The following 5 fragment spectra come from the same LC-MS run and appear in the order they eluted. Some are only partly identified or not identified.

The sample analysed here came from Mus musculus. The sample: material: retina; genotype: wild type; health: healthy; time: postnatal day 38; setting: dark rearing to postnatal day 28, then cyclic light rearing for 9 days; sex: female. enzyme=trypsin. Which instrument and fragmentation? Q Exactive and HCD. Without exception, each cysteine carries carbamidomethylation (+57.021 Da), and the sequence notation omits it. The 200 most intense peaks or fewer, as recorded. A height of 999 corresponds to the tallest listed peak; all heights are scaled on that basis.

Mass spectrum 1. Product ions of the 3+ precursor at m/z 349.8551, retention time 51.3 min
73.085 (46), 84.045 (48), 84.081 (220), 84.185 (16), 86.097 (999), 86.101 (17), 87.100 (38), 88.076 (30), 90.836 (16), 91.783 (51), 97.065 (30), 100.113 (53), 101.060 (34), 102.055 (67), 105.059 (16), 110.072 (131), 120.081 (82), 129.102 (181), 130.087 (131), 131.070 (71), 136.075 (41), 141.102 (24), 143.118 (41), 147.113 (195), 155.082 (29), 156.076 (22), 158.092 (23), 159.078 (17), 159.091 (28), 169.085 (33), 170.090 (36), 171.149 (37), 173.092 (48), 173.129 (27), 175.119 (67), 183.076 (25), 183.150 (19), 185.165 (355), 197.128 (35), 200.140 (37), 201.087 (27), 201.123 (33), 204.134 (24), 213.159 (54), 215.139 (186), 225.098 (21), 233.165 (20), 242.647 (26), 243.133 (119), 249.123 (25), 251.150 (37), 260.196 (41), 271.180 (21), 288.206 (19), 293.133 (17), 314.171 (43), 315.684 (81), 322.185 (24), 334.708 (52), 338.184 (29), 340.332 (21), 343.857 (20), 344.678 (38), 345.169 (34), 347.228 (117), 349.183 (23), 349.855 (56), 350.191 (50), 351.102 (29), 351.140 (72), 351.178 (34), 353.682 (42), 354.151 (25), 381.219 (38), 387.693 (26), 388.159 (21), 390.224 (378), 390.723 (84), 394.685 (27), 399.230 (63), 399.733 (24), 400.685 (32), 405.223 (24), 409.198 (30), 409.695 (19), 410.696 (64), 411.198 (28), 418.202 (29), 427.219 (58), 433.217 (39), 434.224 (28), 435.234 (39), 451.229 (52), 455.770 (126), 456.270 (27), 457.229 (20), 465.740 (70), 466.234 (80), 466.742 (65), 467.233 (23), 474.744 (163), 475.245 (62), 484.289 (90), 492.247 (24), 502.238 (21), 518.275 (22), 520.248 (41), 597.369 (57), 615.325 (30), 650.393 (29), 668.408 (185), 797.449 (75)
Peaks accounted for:
y1 +K 147.113
y2 +I 260.196
y3 +S 347.228
y4 +H 484.289
y4(2+) 242.647
y5 +L 597.369
y6 +A 668.408
y6(2+) 334.708
y7(2+) +E[Cation:Ca] 418.202
y8(2+) +L 474.744
b2 +VL 213.159
b7(2+) 394.685
b8(2+) +I 451.229
y1-H2O 129.102
y1-NH3 130.087
y6-H2O 650.393
y7-H2O(2+) 409.198
y8-H2O(2+) 465.740
y8-NH3(2+) 466.234
a2 185.165
prec(3+) 349.855
internal-SI-CO 173.129
internal-SI 201.123
internal-HS 225.098
internal-LH 251.150
internal-ALH 322.185
internal-LHS 338.184
imm K-NH3 84.081
imm L/I 86.097
imm H 110.072
imm L/I iso1 87.100
prec(3+) iso1 350.191
y8(2+) iso1 475.245
Leading candidate: VLEALHSIK + a calcium ion in place of two protons (+37.947 Da) (site open)
Probability correct: 0.90

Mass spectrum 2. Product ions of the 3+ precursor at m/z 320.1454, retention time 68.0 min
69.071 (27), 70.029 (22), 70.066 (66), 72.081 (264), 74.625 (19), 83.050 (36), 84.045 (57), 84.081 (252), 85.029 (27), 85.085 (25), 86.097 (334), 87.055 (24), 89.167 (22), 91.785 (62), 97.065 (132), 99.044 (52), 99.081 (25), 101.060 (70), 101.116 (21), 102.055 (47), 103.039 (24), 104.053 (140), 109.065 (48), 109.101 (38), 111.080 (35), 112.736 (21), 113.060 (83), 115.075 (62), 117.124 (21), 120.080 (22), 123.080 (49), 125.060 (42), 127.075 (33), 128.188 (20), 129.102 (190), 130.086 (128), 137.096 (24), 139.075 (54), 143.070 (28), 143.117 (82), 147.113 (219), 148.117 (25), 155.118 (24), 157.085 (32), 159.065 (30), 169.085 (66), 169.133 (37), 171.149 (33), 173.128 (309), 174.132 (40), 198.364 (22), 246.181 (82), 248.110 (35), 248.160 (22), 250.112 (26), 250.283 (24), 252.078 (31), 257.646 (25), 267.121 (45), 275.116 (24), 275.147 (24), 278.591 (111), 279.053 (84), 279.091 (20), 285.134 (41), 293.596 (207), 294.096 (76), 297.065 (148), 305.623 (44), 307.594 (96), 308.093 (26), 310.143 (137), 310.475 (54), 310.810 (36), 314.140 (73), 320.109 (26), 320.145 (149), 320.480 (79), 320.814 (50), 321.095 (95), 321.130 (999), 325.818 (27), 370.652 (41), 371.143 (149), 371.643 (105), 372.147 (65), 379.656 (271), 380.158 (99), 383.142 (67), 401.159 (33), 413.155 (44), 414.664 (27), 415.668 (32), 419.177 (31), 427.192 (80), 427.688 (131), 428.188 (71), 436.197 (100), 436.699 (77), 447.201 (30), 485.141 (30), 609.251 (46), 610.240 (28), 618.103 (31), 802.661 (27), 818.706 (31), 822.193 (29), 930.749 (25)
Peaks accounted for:
y1 +K 147.113
y2 +V 246.181
y3(2+) +V 173.128
y5(2+) +D[Cation:Ca]E 314.140
y6(2+) +M 379.656
y7(2+) +L 436.197
b4 485.141
y1-H2O 129.102
y1-NH3 130.086
y5-H2O 609.251
y5-NH3 610.240
y5-NH3(2+) 305.623
y6-H2O(2+) 370.652
y6-NH3(2+) 371.143
y7-H2O(2+) 427.192
y7-NH3(2+) 427.688
prec(3+) 320.145
imm V 72.081
imm E-H2O 84.045
imm K-NH3 84.081
imm L/I 86.097
imm E 102.055
imm M 104.053
imm K-NH3 iso1 85.085
y1 iso1 148.117
prec(3+) iso1 320.480
prec(3+) iso2 320.814
y6-NH3(2+) iso1 371.643
y6-NH3(2+) iso2 372.147
y6(2+) iso1 380.158
y7-NH3(2+) iso1 428.188
y7(2+) iso1 436.699
Leading candidate: SLMDEVVK with a calcium ion in place of two protons (+37.947 Da); the site is not settled
Probability correct: 0.90

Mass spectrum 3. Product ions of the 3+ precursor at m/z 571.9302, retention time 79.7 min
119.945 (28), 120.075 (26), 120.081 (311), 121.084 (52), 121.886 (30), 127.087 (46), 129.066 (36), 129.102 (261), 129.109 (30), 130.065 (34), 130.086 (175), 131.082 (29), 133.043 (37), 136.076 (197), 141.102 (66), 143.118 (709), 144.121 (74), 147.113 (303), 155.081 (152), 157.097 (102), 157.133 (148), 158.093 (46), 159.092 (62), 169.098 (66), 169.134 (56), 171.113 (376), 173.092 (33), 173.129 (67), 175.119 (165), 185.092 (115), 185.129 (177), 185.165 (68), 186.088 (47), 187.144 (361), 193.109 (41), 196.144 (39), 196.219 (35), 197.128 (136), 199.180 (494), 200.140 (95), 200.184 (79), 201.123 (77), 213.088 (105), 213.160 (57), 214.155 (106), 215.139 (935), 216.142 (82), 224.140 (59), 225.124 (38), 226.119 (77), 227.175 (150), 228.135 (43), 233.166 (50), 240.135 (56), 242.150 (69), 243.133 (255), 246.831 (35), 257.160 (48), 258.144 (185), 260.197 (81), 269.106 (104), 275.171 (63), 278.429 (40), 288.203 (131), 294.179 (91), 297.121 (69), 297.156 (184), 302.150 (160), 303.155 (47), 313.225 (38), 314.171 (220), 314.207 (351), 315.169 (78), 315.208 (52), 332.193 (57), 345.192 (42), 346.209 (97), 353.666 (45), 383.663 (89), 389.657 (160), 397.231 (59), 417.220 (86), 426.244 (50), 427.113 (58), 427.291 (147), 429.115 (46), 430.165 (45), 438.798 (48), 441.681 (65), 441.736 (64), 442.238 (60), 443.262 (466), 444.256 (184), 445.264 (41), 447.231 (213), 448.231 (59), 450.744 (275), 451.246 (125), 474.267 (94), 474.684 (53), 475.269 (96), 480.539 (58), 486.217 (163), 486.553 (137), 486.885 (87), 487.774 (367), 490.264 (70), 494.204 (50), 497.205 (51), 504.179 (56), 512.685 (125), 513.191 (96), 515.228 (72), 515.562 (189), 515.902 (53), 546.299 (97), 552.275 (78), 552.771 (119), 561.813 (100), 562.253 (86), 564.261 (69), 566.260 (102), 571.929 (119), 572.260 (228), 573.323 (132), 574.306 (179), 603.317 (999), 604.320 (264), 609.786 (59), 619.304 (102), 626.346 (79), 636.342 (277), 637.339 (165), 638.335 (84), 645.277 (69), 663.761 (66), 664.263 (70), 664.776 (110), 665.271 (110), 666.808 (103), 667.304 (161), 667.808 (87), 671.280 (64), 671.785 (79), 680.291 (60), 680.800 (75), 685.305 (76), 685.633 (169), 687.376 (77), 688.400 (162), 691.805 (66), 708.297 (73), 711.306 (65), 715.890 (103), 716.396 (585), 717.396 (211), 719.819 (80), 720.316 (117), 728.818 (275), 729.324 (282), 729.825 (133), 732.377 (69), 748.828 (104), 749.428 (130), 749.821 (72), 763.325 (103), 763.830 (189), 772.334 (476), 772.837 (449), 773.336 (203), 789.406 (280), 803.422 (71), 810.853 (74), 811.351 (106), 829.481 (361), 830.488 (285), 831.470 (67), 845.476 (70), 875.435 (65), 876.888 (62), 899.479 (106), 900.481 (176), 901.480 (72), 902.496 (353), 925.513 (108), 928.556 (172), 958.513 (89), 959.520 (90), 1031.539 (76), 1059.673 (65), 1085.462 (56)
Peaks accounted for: -
Leading candidate: unidentified

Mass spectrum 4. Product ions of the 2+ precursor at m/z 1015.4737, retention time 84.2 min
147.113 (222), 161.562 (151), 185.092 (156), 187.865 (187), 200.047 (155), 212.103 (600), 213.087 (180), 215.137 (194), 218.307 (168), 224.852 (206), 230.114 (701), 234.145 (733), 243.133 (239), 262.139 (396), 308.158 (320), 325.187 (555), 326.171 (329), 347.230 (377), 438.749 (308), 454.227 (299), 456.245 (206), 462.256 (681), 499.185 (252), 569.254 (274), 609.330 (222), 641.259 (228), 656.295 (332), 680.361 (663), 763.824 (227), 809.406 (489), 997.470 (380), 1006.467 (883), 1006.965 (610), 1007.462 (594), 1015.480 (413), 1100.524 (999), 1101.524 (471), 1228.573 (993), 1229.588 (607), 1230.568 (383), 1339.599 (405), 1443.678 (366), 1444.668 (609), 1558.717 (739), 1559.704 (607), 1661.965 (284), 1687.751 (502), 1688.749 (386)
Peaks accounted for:
y1 +K 147.113
y2 +S 234.145
y3 +I 347.230
y4 +D 462.256
y5 +F 609.330
y6 +A 680.361
y7 +E 809.406
y9 +YQ 1100.524
y11 +GA 1228.573
y13 +SQ 1443.678
y14 +N[Deamidated] 1558.717
y15 +E 1687.751
b2 +QT 230.114
b2-H2O 212.103
b2-NH3 213.087
b3-H2O 325.187
b3-NH3 326.171
b4-H2O 454.227
b5-H2O 569.254
b6-H2O 656.295
prec-H2O(2+) 1006.467
internal-TI 215.137
internal-IE 243.133
prec-H2O(2+) iso1 1006.965
prec-H2O(2+) iso2 1007.462
y9 iso1 1101.524
y15 iso1 1688.749
Leading candidate: QTIEN[Deamidated]SQGAYQEAFDISK
Probability correct: 0.90
Other possibilities: QTIENSQ[Deamidated]GAYQEAFDISK, probability 0.05
Too few site-determining ions to place the modification firmly.

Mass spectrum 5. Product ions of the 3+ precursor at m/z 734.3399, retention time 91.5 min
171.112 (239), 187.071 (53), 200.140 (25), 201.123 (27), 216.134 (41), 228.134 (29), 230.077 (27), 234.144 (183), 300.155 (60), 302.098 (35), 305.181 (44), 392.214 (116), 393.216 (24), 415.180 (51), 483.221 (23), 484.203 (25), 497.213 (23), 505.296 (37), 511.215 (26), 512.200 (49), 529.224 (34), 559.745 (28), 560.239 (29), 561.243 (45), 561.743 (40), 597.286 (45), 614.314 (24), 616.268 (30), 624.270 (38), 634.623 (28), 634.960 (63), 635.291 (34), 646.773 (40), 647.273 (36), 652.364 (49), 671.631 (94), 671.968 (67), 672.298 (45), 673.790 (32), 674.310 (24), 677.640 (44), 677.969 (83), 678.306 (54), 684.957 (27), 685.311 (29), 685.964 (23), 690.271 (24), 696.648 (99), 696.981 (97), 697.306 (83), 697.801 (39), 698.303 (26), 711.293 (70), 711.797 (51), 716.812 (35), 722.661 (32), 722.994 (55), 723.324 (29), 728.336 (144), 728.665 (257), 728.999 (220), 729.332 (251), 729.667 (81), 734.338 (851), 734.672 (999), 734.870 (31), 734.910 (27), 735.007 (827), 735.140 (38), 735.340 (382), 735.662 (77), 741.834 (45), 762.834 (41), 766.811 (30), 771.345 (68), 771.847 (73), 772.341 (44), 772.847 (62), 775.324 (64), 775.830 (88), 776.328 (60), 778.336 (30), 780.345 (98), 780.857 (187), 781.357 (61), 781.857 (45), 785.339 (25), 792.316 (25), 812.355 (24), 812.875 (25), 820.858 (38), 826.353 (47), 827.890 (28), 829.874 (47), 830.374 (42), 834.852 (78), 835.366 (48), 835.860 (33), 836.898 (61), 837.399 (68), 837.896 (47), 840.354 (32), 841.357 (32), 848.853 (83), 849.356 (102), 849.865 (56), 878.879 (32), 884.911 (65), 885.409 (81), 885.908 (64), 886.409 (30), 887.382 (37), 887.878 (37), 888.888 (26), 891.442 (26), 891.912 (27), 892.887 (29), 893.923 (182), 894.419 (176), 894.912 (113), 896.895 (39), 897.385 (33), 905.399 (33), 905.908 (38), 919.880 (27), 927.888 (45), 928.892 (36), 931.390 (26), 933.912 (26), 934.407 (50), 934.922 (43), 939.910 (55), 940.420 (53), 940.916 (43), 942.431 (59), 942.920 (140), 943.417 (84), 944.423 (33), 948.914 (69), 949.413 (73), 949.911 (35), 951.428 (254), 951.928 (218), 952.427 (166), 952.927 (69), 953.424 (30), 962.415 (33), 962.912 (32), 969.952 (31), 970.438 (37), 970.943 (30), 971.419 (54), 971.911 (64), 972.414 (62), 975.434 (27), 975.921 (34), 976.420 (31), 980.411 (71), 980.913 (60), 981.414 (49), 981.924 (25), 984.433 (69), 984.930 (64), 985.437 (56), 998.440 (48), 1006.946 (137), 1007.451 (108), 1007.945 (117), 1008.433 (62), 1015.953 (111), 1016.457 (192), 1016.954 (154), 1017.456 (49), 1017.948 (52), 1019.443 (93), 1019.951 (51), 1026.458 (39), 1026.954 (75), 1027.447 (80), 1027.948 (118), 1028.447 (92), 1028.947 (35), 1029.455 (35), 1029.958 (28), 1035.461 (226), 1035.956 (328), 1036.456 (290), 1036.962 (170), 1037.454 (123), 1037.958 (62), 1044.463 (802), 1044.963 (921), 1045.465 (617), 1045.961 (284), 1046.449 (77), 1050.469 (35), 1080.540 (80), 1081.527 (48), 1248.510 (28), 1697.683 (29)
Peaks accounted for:
y2 +SK 234.144
y3 +A 305.181
y4 +S 392.214
y5 +I 505.296
y6 +F 652.364
y10 1080.540
y11(2+) +E[Cation:Ca] 624.270
y12(2+) +V 673.790
y14(2+) +NV 780.345
y15(2+) +I 836.898
y16(2+) +N 893.923
y17(2+) +D 951.428
y17(3+) 634.623
y18(2+) +E 1015.953
y18(3+) 677.640
y19(2+) +G 1044.463
y19(3+) 696.648
b2 +LG 171.112
b3 +E 300.155
b4 +D 415.180
b5 +N 529.224
y2-H2O 216.134
y14-H2O(2+) 771.345
y14-NH3(2+) 771.847
y15-H2O(2+) 827.890
y16-H2O(2+) 884.911
y16-NH3(2+) 885.409
y17-H2O(2+) 942.431
y17-NH3(2+) 942.920
y18-H2O(2+) 1006.946
y19-H2O(2+) 1035.461
y19-NH3(2+) 1035.956
b5-H2O 511.215
b5-NH3 512.200
prec-H2O(3+) 728.336
prec-NH3(3+) 728.665
prec(3+) 734.338
internal-GE 187.071
internal-NI-CO 200.140
internal-IS 201.123
internal-NI 228.134
internal-DN 230.077
internal-GED 302.098
y4 iso1 393.216
y18(3+) iso1 677.969
y18(3+) iso2 678.306
y19(3+) iso1 696.981
prec-NH3(3+) iso1 728.999
prec-NH3(3+) iso2 729.332
prec-NH3(3+) iso3 729.667
prec(3+) iso1 734.672
prec(3+) iso2 735.007
prec(3+) iso3 735.340
y15(2+) iso1 837.399
y15(2+) iso2 837.896
y16-NH3(2+) iso1 885.908
y16-NH3(2+) iso2 886.409
y16(2+) iso1 894.419
y17-NH3(2+) iso1 943.417
y17(2+) iso1 951.928
y17(2+) iso2 952.427
y17(2+) iso3 952.927
y18-H2O(2+) iso1 1007.451
y18-H2O(2+) iso2 1007.945
y18(2+) iso1 1016.457
y18(2+) iso2 1016.954
y18(2+) iso3 1017.456
y19-NH3(2+) iso1 1036.456
y19-NH3(2+) iso2 1036.962
y19(2+) iso1 1044.963
y19(2+) iso2 1045.465
y19(2+) iso3 1045.961
Leading candidate: LGEDNINVVEGNEQFISASK with a calcium ion in place of two protons (+37.947 Da) (unlocalised)
Probability correct: 0.90